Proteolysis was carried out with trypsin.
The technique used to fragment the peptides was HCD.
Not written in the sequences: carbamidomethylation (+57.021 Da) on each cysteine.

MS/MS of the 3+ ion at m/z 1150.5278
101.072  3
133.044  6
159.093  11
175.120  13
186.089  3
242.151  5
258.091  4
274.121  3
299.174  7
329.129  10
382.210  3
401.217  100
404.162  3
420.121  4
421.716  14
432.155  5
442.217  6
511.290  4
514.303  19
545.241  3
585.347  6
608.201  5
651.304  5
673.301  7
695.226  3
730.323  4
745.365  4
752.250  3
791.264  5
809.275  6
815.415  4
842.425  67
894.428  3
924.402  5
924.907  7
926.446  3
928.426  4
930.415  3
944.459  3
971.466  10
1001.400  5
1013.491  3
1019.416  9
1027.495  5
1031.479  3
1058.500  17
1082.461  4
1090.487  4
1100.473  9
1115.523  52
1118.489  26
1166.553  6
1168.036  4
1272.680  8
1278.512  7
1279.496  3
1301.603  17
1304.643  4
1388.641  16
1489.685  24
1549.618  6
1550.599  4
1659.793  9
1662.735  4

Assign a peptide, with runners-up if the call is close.
STCSGDSGGPLVCN[Deamidated]GVLQGITSWGSEPCALPER, probability 0.99

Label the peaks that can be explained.
101.07 (imm. Q) | 133.04 (imm. C(cam)) | 159.09 (imm. W) | 175.12 (y1) | 186.09 (internal QG) | 242.15 (internal LQ) | 258.09 (internal PC) | 274.12 (internal SW) | 299.17 (internal LQG) | 329.13 (internal PCA) | 401.22 (y3) | 420.12 (internal CSGD) | 421.72 (y7^2+) | 432.16 (internal VCN[Deamidated]G) | 442.22 (internal PCAL) | 514.30 (y4) | 585.35 (y5) | 608.20 (b6) | 651.30 (y11^2+) | 745.37 (y6) | 752.25 (b8) | 791.26 (b9-H2O) | 809.28 (b9) | 842.43 (y7) | 894.43 (y16^2+) | 971.47 (y8) | 1001.40 (b11-H2O) | 1019.42 (b11) | 1058.50 (y9) | 1090.49 (a12) | 1100.47 (b12-H2O) | 1115.52 (y10) | 1118.49 (b12) | 1166.55 (y21^2+) | 1278.51 (b13) | 1301.60 (y11) | 1388.64 (y12) | 1489.69 (y13) | 1659.79 (y15) | 1662.74 (b17)

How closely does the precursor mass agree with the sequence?
With a calculated m/z of 1150.5184, the error comes to +8.2 ppm.

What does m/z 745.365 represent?
The signal at m/z 745.365 is annotated y6: the last 6 residues (CALPER), charge 1+.

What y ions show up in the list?
y1, y3, y4, y5, y6, y7, y8, y9, y10, y11, y12, y13, y15, y16 and y21.

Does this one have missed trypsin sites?
Missed cleavages: none.